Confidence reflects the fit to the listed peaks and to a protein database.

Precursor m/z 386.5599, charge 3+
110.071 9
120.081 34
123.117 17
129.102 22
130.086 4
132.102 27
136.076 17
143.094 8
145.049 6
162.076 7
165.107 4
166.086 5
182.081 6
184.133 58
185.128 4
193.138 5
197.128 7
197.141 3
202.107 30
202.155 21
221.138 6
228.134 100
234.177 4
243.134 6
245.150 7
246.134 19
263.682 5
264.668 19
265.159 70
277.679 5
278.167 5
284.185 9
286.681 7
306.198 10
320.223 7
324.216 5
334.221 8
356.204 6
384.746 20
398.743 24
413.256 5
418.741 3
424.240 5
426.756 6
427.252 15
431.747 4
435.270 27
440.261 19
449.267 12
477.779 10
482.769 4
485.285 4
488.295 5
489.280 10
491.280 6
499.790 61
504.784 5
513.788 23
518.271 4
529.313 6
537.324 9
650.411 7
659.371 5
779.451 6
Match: RQRLIETEL (almost certain)
PTMs: none
Theoretical neutral mass: 1156.6564 Da
Precursor mass error: +1.3 ppm
Explained intensity: 18%
Bonds covered: 6 of 8
Source protein: Microtubule cross-linking factor 2 (MTCL2, O94964)
Precursor neutral mass: 1156.658 Da
Order not fixed by the main ion series: R1-R3
Peak identities:
110.071 9 unknown
120.081 34 unknown
123.117 17 unknown
129.102 22 unknown
130.086 4 unknown
132.102 27 y1
136.076 17 unknown
143.094 8 unknown
145.049 6 unknown
162.076 7 unknown
165.107 4 unknown
166.086 5 unknown
182.081 6 unknown
184.133 58 unknown
185.128 4 unknown
193.138 5 unknown
197.128 7 unknown
197.141 3 unknown
202.107 30 unknown
202.155 21 unknown
221.138 6 b3 2+
228.134 100 unknown
234.177 4 unknown
243.134 6 y2-H2O
245.150 7 unknown
246.134 19 unknown
263.682 5 unknown
264.668 19 unknown
265.159 70 unknown
277.679 5 b4 2+
278.167 5 unknown
284.185 9 unknown
286.681 7 unknown
306.198 10 unknown
320.223 7 unknown
324.216 5 unknown
334.221 8 b5 2+
356.204 6 unknown
384.746 20 unknown
398.743 24 b6 2+
413.256 5 unknown
418.741 3 unknown
424.240 5 b3-NH3
426.756 6 unknown
427.252 15 unknown
431.747 4 unknown
435.270 27 unknown
440.261 19 b7-H2O 2+
449.267 12 b7 2+
477.779 10 unknown
482.769 4 unknown
485.285 4 unknown
488.295 5 unknown
489.280 10 unknown
491.280 6 unknown
499.790 61 unknown
504.784 5 b8-H2O 2+
513.788 23 b8 2+
518.271 4 unknown
529.313 6 unknown
537.324 9 b4-NH3
650.411 7 b5-NH3
659.371 5 unknown
779.451 6 b6-NH3

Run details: The sample is from Homo sapiens. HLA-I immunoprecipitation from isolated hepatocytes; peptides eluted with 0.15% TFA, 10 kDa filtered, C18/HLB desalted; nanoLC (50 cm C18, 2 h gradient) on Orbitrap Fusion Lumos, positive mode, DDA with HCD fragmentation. The sample: extract: HLA-I bound peptides (immunoprecipitation). Data were acquired on peptides that had not been treated with a protease. Acquisition: HCD on Orbitrap Fusion Lumos.